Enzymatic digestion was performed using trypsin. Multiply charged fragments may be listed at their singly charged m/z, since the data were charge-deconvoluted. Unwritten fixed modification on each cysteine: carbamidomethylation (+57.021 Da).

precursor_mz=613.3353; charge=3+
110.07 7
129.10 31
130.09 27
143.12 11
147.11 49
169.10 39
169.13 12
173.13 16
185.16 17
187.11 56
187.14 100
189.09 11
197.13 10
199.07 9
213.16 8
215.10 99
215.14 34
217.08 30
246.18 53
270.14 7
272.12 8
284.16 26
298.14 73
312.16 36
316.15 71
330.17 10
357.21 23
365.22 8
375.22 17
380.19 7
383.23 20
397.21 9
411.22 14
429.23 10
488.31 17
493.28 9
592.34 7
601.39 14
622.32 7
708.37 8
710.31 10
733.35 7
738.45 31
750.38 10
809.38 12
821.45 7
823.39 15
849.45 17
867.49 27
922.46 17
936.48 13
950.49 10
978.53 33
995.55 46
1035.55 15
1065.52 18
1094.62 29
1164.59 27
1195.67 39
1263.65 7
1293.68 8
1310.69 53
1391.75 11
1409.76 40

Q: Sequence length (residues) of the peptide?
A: Its length is 16 residues.

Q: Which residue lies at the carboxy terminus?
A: The residue is lysine (K).

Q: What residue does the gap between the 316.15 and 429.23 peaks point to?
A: The distance between the peaks is 113.08, which fits the residue mass of leucine or isoleucine (L/I), 113.08.

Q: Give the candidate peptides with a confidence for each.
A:
* VDTIVDTVQEHLIEVK (prob. 99%)

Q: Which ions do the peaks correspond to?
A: 110.07: imm(H), 129.10: y1-H2O, 130.09: y1-NH3, 147.11: y1, 185.16: IV-CO internal, 187.11: a2, 187.14: TI-CO internal, 189.09: DT-CO internal, 197.13: TI-H2O internal, 199.07: DT-H2O internal, 213.16: IV internal, 215.10: b2, 215.14: TI internal, 217.08: DT internal, 246.18: y2, 298.14: b3-H2O, 312.16: DTI-H2O internal, 316.15: b3, 330.17: DTI internal, 357.21: y3-H2O, 375.22: y3, 380.19: EHL internal, 411.22: b4-H2O, 429.23: b4, 488.31: y4, 493.28: EHLI internal, 601.39: y5, 738.45: y6, 867.49: y7, 978.53: y8-NH3, 995.55: y8, 1094.62: y9, 1195.67: y10, 1293.68: y11-NH3, 1310.69: y11, 1391.75: y12-H2O, 1409.76: y12